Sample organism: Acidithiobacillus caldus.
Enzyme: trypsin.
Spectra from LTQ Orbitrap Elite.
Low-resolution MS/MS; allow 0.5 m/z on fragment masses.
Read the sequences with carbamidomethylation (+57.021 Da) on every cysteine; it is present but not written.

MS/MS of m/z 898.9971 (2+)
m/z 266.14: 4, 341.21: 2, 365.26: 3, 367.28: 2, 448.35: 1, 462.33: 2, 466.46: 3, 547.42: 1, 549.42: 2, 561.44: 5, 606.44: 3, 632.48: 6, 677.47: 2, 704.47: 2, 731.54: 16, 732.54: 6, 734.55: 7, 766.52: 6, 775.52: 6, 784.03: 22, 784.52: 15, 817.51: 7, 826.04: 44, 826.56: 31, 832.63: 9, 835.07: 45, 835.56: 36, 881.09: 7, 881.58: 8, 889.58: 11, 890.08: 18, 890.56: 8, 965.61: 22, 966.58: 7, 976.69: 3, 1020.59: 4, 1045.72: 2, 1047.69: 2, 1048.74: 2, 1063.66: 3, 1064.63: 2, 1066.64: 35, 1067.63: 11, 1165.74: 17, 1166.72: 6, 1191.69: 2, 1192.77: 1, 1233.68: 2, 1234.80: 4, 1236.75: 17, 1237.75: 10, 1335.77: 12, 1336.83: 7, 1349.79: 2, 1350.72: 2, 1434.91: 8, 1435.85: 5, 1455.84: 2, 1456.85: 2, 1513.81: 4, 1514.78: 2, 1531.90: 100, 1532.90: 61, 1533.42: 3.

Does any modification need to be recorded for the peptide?
No, there is none to report.

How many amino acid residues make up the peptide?
19 residues.

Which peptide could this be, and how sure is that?
KHPVVAVTGSSGAGTTTVK
Probability correct: 99%

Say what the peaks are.
266.14 → b(2)
448.35 → y(4)
462.33 → b(4)
549.42 → y(5)
561.44 → b(5)
606.44 → y(6)
632.48 → b(6)
677.47 → y(7)
731.54 → b(7)
732.54 → b(7)+i
734.55 → y(8)
766.52 → y(17)(2+)
826.04 → b(18)(2+) or y(18)-H2O(2+)
832.63 → b(8)
835.07 → y(18)(2+)
889.58 → b(9)
890.08 → prec-H2O(2+)
965.61 → y(11)
966.58 → y(11)+i
976.69 → b(10)
1045.72 → b(11)-H2O
1063.66 → b(11)
1064.63 → b(11)+i
1066.64 → y(12)
1067.63 → y(12)+i
1165.74 → y(13)
1166.72 → y(13)+i
1191.69 → b(13)
1192.77 → b(13)+i
1236.75 → y(14)
1237.75 → y(14)+i
1335.77 → y(15)
1336.83 → y(15)+i
1349.79 → b(15)
1350.72 → b(15)+i
1434.91 → y(16)
1435.85 → y(16)+i
1513.81 → y(17)-H2O
1514.78 → y(17)-H2O+i
1531.90 → y(17)
1532.90 → y(17)+i